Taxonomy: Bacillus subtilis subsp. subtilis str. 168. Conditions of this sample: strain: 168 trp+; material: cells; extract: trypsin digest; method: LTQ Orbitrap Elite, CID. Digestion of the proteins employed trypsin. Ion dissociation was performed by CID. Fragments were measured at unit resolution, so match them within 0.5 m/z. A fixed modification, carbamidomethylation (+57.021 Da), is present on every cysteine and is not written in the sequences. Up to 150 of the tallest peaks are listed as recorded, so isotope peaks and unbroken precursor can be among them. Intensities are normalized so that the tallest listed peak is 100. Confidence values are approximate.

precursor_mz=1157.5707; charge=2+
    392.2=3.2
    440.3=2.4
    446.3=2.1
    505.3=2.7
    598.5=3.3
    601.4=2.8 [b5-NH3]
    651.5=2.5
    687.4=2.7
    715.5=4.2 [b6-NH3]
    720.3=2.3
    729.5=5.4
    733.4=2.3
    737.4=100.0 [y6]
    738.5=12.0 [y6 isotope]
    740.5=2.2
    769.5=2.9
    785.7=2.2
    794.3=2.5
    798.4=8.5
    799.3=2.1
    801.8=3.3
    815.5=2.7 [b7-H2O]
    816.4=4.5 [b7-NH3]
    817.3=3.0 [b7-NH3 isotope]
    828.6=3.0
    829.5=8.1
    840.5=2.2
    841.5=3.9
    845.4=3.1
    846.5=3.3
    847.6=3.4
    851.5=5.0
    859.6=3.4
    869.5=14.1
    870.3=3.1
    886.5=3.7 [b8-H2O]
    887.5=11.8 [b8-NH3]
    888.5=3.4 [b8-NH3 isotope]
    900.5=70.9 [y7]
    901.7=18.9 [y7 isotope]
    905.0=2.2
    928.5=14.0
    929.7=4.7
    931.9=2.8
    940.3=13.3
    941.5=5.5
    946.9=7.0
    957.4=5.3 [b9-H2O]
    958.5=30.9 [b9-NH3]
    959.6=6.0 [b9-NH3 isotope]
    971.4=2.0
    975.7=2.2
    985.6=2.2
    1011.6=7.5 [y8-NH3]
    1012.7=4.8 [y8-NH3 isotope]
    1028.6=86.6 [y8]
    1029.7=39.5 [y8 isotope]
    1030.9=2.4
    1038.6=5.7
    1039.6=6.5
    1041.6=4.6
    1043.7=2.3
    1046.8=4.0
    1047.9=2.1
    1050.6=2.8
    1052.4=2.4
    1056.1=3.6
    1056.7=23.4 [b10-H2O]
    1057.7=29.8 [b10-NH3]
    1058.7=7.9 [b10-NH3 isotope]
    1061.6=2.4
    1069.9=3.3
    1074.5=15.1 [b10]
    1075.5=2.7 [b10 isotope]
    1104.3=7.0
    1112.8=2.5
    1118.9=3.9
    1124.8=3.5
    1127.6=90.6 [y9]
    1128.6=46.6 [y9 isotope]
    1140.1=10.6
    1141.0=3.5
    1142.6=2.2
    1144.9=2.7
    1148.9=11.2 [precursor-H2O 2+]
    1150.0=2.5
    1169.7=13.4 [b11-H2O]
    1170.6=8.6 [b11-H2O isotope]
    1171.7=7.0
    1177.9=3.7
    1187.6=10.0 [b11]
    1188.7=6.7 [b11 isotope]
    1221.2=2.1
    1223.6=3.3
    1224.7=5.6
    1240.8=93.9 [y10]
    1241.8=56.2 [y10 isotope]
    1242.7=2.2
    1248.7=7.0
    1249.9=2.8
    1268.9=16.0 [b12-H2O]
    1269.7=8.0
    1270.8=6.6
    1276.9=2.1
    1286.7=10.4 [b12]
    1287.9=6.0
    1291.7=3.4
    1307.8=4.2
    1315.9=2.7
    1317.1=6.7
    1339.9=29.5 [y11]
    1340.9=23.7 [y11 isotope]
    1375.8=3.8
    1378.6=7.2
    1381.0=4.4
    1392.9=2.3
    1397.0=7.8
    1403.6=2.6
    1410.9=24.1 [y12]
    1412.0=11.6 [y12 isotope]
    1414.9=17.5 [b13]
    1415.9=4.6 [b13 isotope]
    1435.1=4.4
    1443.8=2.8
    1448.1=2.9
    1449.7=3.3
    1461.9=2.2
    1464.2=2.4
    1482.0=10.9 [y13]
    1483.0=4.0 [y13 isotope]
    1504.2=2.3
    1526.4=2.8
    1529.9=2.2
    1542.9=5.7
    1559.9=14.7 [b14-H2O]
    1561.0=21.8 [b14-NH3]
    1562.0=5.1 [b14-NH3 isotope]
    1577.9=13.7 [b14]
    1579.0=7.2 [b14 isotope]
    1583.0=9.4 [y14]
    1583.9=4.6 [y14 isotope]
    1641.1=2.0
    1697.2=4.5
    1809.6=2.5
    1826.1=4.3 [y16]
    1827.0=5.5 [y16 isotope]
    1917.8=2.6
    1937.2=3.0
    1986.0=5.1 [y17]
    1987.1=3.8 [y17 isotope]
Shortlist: {"QTVCENTAAVIVQYPNFFGR": "99%"}
Mods: only the fixed ones | Chemical formula: C103H156N28O31S | Calculated mass: 2313.1212 Da | Matched intensity: 74% | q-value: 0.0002 | Protein match: Probable glycine dehydrogenase (decarboxylating) subunit 1 (gcvPA, P54376) | Protein's organism: Bacillus subtilis